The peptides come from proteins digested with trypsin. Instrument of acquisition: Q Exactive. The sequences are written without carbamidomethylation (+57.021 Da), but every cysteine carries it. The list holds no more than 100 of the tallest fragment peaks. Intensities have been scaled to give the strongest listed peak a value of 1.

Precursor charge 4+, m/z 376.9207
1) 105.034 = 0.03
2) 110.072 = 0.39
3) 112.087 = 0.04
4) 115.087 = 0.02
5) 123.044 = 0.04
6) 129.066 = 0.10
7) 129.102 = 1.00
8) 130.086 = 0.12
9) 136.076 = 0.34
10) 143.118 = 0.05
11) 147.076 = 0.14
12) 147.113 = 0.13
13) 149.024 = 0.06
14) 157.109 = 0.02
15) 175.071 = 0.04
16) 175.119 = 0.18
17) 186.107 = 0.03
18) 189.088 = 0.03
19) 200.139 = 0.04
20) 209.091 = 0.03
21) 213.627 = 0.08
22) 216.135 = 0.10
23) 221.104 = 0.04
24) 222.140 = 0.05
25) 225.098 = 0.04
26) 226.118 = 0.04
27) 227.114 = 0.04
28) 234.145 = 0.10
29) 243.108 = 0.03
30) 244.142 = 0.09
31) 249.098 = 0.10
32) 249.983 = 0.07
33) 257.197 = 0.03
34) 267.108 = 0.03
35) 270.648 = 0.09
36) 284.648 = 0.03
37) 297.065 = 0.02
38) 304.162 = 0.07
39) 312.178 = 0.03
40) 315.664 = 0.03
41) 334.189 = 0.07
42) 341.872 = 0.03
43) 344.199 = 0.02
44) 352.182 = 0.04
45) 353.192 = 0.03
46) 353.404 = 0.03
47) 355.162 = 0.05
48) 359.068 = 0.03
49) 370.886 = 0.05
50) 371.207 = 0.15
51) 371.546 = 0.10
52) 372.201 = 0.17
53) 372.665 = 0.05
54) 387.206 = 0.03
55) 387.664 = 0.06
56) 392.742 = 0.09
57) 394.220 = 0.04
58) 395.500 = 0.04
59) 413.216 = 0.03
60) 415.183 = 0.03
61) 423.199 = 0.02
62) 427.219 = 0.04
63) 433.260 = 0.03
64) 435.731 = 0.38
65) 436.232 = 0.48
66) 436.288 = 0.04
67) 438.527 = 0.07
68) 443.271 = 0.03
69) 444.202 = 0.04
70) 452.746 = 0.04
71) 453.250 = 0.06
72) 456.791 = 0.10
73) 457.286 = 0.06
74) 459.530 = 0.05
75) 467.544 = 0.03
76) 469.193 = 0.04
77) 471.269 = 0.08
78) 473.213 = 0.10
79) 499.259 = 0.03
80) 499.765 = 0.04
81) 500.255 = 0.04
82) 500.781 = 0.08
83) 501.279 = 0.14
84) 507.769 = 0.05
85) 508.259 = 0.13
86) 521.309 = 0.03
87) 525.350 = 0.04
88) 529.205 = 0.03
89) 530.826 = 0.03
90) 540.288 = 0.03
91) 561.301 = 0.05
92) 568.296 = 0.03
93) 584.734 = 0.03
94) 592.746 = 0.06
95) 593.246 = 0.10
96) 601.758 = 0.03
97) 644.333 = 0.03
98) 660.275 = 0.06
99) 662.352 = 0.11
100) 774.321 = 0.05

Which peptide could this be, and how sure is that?
SSKQHYNCEHSK
How sure: 99%
Alternatives: none in contention

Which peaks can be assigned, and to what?
| m/z | ion |
|---|---|
| 110.07 | H immonium |
| 129.10 | y1-H2O |
| 130.09 | y1-NH3 |
| 136.08 | Y immonium |
| 147.08 | a2 |
| 147.11 | y1 |
| 175.07 | b2 |
| 186.11 | y3^2+ |
| 216.14 | y2-H2O |
| 234.15 | y2 |
| 284.65 | b5^2+ |
| 353.19 | y3-H2O |
| 355.16 | y11^4+ |
| 371.21 | y3 |
| 372.67 | precursor-NH3^4+ |
| 387.66 | y6^2+ |
| 394.22 | internal KQH |
| 413.22 | b4-H2O |
| 423.20 | b7^2+ |
| 444.20 | y10^3+ |
| 469.19 | y7^2+ |
| 473.21 | y11^3+ |
| 500.26 | y4 |
| 529.21 | y8-NH3^2+ |
| 592.75 | y9-H2O^2+ |
| 593.25 | y9-NH3^2+ |
| 601.76 | y9^2+ |
| 660.28 | y5 |
| 774.32 | y6 |